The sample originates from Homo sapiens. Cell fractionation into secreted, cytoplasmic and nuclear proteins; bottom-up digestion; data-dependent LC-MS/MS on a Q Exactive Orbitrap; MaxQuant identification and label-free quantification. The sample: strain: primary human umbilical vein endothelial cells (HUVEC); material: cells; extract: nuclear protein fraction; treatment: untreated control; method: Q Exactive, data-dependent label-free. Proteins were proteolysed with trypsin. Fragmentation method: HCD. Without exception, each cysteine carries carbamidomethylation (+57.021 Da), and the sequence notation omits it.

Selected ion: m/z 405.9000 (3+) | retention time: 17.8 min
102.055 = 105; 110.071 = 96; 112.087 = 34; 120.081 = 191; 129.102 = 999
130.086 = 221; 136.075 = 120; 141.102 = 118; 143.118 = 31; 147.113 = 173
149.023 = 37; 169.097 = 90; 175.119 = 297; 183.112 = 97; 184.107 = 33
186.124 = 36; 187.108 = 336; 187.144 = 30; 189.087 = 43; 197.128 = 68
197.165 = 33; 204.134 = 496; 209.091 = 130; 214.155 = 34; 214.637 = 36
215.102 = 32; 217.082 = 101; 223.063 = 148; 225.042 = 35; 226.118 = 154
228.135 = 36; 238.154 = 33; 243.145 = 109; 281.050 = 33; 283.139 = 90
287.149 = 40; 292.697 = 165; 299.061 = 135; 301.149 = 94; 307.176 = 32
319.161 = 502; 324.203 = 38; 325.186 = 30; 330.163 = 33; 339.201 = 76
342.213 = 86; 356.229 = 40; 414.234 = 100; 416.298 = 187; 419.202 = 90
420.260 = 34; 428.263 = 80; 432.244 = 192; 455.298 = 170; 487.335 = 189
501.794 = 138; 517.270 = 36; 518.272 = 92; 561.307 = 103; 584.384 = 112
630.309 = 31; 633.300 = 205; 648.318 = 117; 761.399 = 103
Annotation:
y1 +K: 147.11
y2 +G: 204.13
y3 +N(deam): 319.16
y4 +L: 432.24
y6 +SE: 648.32
y7 +I: 761.40
b2 +LN: 228.14
b3 +K: 356.23
b4 +V: 455.30
y1-H2O: 129.10
y1-NH3: 130.09
y2-H2O: 186.12
y2-NH3: 187.11
y3-H2O: 301.15
y4-H2O: 414.23
y6-H2O: 630.31
b3-NH3: 339.20
internal ISE: 330.16
internal NKV: 342.21
immonium E: 102.06
Peptide call: LNKVISELN(deam)GK (very likely)
PTMs: deamidation on N9
Monoisotopic mass: 1214.6871 Da
Mass error: -7.3 ppm
Explained intensity: 50%
Cleavages seen: 8 of 10
Taxon: Homo sapiens